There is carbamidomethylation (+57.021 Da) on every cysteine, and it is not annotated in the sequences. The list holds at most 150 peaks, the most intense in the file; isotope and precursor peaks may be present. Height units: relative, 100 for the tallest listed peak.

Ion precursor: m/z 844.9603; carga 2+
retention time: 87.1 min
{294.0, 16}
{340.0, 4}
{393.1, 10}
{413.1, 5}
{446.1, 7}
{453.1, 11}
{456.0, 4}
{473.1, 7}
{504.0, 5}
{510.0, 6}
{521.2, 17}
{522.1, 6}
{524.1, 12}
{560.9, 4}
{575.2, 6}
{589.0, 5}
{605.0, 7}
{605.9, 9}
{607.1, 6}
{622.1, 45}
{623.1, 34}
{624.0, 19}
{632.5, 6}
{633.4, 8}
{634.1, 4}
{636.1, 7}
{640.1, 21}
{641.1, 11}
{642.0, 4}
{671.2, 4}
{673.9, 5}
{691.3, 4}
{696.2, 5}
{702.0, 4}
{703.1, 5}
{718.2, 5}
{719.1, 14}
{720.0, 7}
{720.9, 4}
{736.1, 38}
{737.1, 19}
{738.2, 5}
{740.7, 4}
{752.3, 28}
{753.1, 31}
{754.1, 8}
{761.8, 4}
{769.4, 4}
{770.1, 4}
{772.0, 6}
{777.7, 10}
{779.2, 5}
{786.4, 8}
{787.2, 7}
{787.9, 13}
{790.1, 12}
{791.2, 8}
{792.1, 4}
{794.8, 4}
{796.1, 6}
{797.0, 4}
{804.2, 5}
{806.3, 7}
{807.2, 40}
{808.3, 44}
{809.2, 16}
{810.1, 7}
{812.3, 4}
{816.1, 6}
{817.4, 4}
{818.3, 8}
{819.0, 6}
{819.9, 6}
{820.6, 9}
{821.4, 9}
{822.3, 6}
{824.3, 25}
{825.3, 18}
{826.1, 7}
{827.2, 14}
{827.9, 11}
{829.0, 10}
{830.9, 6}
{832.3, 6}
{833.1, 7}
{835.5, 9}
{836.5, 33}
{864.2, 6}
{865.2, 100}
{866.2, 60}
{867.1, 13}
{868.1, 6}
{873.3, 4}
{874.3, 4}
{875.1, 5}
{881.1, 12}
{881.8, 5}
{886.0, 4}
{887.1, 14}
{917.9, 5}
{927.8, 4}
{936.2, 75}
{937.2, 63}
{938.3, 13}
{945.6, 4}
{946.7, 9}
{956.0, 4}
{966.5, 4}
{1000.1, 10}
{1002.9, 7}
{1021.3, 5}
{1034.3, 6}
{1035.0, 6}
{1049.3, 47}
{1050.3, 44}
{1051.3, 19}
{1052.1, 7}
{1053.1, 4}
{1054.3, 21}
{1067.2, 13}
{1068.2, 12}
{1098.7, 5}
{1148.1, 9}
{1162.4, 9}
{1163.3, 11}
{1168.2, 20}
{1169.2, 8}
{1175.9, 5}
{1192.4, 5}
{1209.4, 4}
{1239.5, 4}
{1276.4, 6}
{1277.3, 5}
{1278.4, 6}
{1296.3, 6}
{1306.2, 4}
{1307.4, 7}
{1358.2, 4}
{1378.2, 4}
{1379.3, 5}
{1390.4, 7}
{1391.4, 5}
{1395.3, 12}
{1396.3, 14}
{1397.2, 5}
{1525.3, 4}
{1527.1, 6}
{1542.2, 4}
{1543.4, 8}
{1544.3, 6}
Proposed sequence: ANINNLLAGWTQVFK [99%]
Bonds covered: 11 of 14; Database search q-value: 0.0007; Residues whose order the peaks leave open: A1-N2, I3-N4, F14-K15
Assignments: y2 at 294.0, y3 at 393.1, y4 at 521.2, y5 at 622.1, y6 at 808.3, y7 at 865.2, y8 at 936.2, y9 at 1049.3, y10 at 1162.4, y11 at 1276.4, y13(2+) at 752.3, b4 at 413.1, b6 at 640.1, b7 at 753.1, b8 at 824.3, b10 at 1067.2, b11 at 1168.2, b12 at 1296.3, y6-18 at 790.1, b5-17 at 510.0, b7-17 at 736.1, b8-18 at 806.3, b8-17 at 807.2, b9-17 at 864.2, b12-18 at 1278.4, y4 M+1 at 522.1, b6 M+1 at 641.1, b7-17 M+1 at 737.1, b7 M+1 at 754.1, y6 M+1 at 809.2, y7 M+1 at 866.2, b10 M+1 at 1068.2, b11 M+1 at 1169.2, y11 M+1 at 1277.3

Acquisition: Cleaved with trypsin. Tandem mass spectra were obtained by CID. MS2 resolution: low (0.5 m/z tolerance).